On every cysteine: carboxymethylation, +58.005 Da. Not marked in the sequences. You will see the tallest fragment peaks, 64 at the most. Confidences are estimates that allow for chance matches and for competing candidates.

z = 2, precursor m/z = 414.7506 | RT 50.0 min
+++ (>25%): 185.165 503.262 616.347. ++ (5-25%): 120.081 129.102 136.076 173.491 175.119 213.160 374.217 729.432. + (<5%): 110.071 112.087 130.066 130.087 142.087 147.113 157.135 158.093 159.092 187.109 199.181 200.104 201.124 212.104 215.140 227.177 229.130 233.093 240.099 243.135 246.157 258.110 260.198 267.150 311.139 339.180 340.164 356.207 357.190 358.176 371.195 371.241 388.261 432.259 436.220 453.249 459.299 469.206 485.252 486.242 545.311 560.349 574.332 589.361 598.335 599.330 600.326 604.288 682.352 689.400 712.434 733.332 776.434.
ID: VLLEQAR [0.99]
Formula: C36H65N11O11
Calculated mass: 827.4865 Da
Matched intensity: 74%
Cleavages seen: 6 of 6
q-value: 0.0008
Organism: Homo sapiens
Measured neutral mass: 827.487 Da
Marked peaks: 175.119: y1, 246.157: y2, 374.217: y3, 503.262: y4, 616.347: y5, 729.432: y6, 213.160: b2, 158.093: y1-NH3, 229.130: y2-NH3, 356.207: y3-H2O, 357.190: y3-NH3, 485.252: y4-H2O, 598.335: y5-H2O, 185.165: a2, 199.181: LL-CO internal, 200.104: QA internal, 215.140: LE-CO internal, 227.177: LL internal, 240.099: EQ-H2O internal, 243.135: LE internal, 258.110: EQ internal, 371.195: LEQ internal, 112.087: Imm-R-NH3

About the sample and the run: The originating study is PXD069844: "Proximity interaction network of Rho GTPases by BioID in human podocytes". The origin of the sample is Homo sapiens. Sample conditions: material: immortalized podocytes, streptavidin pulldown; treatment: BioID bait Rac1; genotype: wild type. Proteins were cut into peptides with trypsin. Mass spectrometer: Orbitrap Fusion.